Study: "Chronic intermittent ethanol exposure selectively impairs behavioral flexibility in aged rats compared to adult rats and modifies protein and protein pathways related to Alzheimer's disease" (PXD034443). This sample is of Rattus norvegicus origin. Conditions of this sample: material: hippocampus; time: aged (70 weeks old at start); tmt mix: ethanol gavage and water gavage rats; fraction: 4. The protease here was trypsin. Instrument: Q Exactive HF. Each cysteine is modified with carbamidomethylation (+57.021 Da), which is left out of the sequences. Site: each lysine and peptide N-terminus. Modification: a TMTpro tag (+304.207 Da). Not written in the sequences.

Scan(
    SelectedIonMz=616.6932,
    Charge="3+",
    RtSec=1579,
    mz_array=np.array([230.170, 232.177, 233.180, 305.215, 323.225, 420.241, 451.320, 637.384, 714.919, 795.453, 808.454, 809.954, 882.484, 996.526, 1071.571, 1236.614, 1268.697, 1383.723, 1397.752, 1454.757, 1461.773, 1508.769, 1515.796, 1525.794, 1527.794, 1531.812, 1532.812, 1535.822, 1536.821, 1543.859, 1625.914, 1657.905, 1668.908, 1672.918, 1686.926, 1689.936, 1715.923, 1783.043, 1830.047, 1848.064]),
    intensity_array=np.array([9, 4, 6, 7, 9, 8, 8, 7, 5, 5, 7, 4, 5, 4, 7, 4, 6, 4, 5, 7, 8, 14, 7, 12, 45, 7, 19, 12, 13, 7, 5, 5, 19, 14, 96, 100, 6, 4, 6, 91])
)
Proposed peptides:
1) DKNSGTGEK [probable, 90%]
Modifications: only the fixed ones
Chemical formula: C60[13C]21H137N15[15N]6O26
Error: +0.4 ppm
Explained intensity: 23%
Cleavages seen: 6 of 8
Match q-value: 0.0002
Neutral mass: 1847.058 Da
Stretches of unproven order: G5-T6, G7-E8
Fragment annotation:
- 305.215: tag ion
- 420.241: b1
- 451.320: y1
- 637.384: y3
- 714.919: y8(2+)
- 795.453: y5
- 882.484: y6
- 996.526: y7
- 1397.752: b8
- 1848.064: prec